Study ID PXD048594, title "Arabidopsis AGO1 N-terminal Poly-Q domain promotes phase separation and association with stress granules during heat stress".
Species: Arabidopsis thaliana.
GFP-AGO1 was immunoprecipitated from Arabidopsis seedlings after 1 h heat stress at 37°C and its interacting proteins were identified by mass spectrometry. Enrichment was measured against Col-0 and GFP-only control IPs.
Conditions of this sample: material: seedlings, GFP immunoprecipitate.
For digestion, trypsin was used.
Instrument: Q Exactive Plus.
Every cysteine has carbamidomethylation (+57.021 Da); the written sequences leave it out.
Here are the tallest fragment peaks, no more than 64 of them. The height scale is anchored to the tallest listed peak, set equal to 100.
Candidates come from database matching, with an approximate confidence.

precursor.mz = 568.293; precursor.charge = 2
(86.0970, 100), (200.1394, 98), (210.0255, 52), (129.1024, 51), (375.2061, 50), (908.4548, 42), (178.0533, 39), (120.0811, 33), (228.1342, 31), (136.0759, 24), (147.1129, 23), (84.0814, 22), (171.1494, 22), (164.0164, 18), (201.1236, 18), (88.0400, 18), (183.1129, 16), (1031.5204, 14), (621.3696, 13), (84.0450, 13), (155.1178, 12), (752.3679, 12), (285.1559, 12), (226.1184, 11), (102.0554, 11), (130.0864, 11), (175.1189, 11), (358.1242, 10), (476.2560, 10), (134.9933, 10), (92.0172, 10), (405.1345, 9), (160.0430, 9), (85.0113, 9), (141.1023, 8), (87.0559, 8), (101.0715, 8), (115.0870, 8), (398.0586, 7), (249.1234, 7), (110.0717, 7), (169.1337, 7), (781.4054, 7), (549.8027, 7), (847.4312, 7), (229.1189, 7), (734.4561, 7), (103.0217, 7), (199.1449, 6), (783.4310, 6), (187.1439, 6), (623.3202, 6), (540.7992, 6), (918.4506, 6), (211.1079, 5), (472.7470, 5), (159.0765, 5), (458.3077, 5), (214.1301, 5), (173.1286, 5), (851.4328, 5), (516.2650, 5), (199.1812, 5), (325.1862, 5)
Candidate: NLGVEFTPMK
Confidence: firm
Monoisotopic mass: 1134.5743 Da
Bonds covered: 7 of 9
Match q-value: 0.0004
Precursor neutral mass: 1134.571 Da
Peak identities:
(86.0970, 100) = immonium L/I, (200.1394, 98) = a2, (210.0255, 52) = n/a, (129.1024, 51) = y1-H2O, (375.2061, 50) = y3, (908.4548, 42) = y8, (178.0533, 39) = n/a, (120.0811, 33) = immonium F, (228.1342, 31) = b2, (136.0759, 24) = n/a, (147.1129, 23) = y1, (84.0814, 22) = immonium K-NH3, (171.1494, 22) = n/a, (164.0164, 18) = n/a, (201.1236, 18) = internal VE-CO, (88.0400, 18) = n/a, (183.1129, 16) = n/a, (1031.5204, 14) = n/a, (621.3696, 13) = n/a, (84.0450, 13) = immonium E-H2O, (155.1178, 12) = n/a, (752.3679, 12) = y6, (285.1559, 12) = b3, (226.1184, 11) = n/a, (102.0554, 11) = immonium E, (130.0864, 11) = y1-NH3, (175.1189, 11) = n/a, (358.1242, 10) = n/a, (476.2560, 10) = y4, (134.9933, 10) = n/a, (92.0172, 10) = n/a, (405.1345, 9) = n/a, (160.0430, 9) = n/a, (85.0113, 9) = n/a, (141.1023, 8) = n/a, (87.0559, 8) = a1, (101.0715, 8) = n/a, (115.0870, 8) = n/a, (398.0586, 7) = n/a, (249.1234, 7) = internal FT, (110.0717, 7) = n/a, (169.1337, 7) = n/a, (781.4054, 7) = n/a, (549.8027, 7) = n/a, (847.4312, 7) = n/a, (229.1189, 7) = internal VE, (734.4561, 7) = n/a, (103.0217, 7) = n/a, (199.1449, 6) = n/a, (783.4310, 6) = n/a, (187.1439, 6) = n/a, (623.3202, 6) = y5, (540.7992, 6) = n/a, (918.4506, 6) = n/a, (211.1079, 5) = b2-NH3, (472.7470, 5) = n/a, (159.0765, 5) = n/a, (458.3077, 5) = n/a, (214.1301, 5) = n/a, (173.1286, 5) = n/a, (851.4328, 5) = y7, (516.2650, 5) = n/a, (199.1812, 5) = n/a, (325.1862, 5) = n/a